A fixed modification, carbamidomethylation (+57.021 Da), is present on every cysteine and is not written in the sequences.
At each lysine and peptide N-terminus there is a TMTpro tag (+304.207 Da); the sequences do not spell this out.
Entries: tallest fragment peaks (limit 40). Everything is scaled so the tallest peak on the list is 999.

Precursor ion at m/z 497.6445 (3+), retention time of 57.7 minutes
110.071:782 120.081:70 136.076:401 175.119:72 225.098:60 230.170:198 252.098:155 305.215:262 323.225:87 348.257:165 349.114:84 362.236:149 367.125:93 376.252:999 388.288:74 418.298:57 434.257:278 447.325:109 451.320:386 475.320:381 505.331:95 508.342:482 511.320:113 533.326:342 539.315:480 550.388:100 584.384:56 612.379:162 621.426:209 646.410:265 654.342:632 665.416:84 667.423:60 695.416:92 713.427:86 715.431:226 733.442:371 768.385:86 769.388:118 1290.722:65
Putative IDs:
1) EVISHIGK: almost certain
Molecular formula: C55[13C]14H117N13[15N]4O18
Mass error: +0.2 ppm
Intensity explained: 41%
Cleavages seen: 7 of 7
Source protein: Syntaxin-18 (Stx18, Q8VDS8)
Residues: 55-62
Organism: Mus musculus
Residues the ladder does not order: none
Peaks accounted for: 110.07 = imm H, 305.22 = tag ion, 434.26 = b(1), 451.32 = y(1), 505.33 = a(2), 508.34 = y(2), 533.33 = b(2), 621.43 = y(3), 646.41 = b(3), 715.43 = b(4)-H2O, 733.44 = b(4)

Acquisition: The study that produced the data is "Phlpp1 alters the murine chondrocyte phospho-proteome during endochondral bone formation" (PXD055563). Taxon: Mus musculus. Sample conditions: material: chondrocytes; extract: total protein (unenriched); fraction: 08. Digestion was done with trypsin. Source instrument: Orbitrap Fusion Lumos.